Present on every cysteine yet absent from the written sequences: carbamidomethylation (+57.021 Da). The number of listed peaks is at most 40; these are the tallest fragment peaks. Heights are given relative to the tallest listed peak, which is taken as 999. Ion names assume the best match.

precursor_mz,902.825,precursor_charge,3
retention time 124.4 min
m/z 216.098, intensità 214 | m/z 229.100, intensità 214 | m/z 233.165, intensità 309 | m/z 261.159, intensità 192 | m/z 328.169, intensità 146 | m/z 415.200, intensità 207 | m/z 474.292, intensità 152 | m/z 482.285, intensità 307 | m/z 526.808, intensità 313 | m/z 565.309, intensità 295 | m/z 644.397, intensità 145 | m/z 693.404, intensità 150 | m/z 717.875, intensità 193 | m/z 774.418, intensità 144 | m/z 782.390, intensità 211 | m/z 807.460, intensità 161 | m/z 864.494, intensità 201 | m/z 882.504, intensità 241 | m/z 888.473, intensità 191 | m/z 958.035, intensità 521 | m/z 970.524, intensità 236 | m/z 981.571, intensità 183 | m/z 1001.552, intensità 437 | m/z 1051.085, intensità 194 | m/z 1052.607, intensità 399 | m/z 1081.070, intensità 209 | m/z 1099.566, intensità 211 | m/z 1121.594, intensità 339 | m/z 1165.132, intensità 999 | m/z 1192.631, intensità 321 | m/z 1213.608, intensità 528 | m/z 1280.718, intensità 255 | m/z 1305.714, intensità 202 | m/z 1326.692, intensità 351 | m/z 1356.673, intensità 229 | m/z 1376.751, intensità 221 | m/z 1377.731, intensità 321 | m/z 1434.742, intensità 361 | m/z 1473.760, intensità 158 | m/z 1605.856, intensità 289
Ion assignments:
- y13, 1434.742
- y12, 1377.731
- a2, 233.165
- y6, 782.390
- y20 2+, 1081.070
- y13 2+, 717.875
- b2, 261.159
- y16 2+, 888.473
- y14 2+, 774.418
Top hit: FIATLGTQVVELGPVNATIHQVNER
Posterior probability: 90%
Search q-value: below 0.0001
Stretches of unproven order: F1-I2, A3-L5, G6-V9, V10-E11, P14-I19, H20-R25
Further peaks fit a co-eluting peptide: AGTTFLNEYYAVDLVK, 2+, precursor 902.46. Ions: y4 474.292, y6 644.397, y7 807.460, y8 970.524, y9 1099.566, y10 1213.608, y11 1326.692, y12 1473.760

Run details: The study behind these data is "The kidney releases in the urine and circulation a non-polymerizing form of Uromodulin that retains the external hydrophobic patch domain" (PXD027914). The sample: organism: Homo sapiens; method: Orbitrap Fusion Lumos, trypsin digest, EThcD. Protease used: trypsin. The fragments were produced by HCD.